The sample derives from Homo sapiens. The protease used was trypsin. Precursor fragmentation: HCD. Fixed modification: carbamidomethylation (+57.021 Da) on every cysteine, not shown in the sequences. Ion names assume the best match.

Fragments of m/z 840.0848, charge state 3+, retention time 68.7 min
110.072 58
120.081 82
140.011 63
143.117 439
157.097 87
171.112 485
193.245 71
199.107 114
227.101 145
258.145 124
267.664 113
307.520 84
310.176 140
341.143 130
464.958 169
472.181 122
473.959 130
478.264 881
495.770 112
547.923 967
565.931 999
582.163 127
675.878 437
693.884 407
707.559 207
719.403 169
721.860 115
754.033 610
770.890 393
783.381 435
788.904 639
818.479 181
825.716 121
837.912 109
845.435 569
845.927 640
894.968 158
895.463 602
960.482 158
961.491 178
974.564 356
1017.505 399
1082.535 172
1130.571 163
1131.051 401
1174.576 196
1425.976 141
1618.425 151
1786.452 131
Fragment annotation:
  310.176 y2 +YK
  478.264 y4 +PA
  719.403 y6 +IQ
  818.479 y7 +V
  974.564 y9 +GV
  845.435 y15²⁺
  894.968 y16²⁺ +V
  960.482 y17²⁺ +M
  1017.505 y18²⁺ +N
  1130.571 y20²⁺ +PE
  171.112 b2 +AV
  258.145 b3 +S
  143.117 a2
  341.143 int. PEN
  110.072 imm H
  120.081 imm F
  895.463 y16²⁺ iso1
Top hit: AVSPENMVTFSENHGVVIQPAYK isolated at M+1
Assignment confidence: 0.85
Alternatives: AVSPEN(+0.98)MVTFSENHGVVIQPAYK 0.05
Share of listed intensity explained: 37%; Bond coverage: 11 of 22; Protein: OX-2 membrane glycoprotein (CD200, P41217); Neutral mass: 2517.233 Da (M+1 peak); Order not shown by the fragments: A1-V2, P4-E5, T9-H14, G15-V16, I18-Q19, P20-A21, Y22-K23